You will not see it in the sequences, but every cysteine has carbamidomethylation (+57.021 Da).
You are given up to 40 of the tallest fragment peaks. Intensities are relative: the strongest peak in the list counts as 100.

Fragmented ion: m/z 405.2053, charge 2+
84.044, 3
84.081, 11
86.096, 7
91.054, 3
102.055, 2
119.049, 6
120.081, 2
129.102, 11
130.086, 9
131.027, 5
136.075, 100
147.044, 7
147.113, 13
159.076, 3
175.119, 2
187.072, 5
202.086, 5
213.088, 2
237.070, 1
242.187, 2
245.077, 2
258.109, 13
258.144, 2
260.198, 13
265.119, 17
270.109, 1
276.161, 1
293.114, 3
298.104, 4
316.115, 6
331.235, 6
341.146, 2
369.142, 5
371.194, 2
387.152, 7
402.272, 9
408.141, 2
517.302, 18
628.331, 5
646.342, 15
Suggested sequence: YEDAALK (0.99)
Molecular formula: C36H56N8O13; Calculated mass: 808.3967 Da; Mass error: -0.8 ppm; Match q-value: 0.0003; Taxon: Pisum sativum; Measured neutral mass: 808.396 Da; Stretches of unproven order: none
Labelled peaks:
  84.044 immonium E-H2O
  84.081 immonium K-NH3
  86.096 immonium L/I
  102.055 immonium E
  129.102 y1-H2O
  130.086 y1-NH3
  136.075 immonium Y
  147.113 y1
  159.076 internal DA-CO
  187.072 internal DA
  242.187 y2-H2O
  245.077 internal ED
  258.109 internal DAA
  260.198 y2
  265.119 a2
  293.114 b2
  298.104 internal EDA-H2O
  316.115 internal EDA
  331.235 y3
  371.194 internal DAAL
  387.152 internal EDAA
  402.272 y4
  408.141 b3
  517.302 y5
  628.331 y6-H2O
  646.342 y6

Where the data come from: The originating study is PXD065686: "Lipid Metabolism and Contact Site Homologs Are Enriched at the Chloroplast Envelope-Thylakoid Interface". The sample was prepared from Lathyrus oleraceus. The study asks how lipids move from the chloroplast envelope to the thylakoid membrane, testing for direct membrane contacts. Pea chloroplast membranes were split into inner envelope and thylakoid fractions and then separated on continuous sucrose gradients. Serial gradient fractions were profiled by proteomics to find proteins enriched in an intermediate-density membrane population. Recorded for this sample: material: chloroplast membrane fraction; extract: sucrose gradient membrane fraction, in-gel tryptic digest. Digestion was done with trypsin. Mass spectrometer used: Orbitrap Eclipse.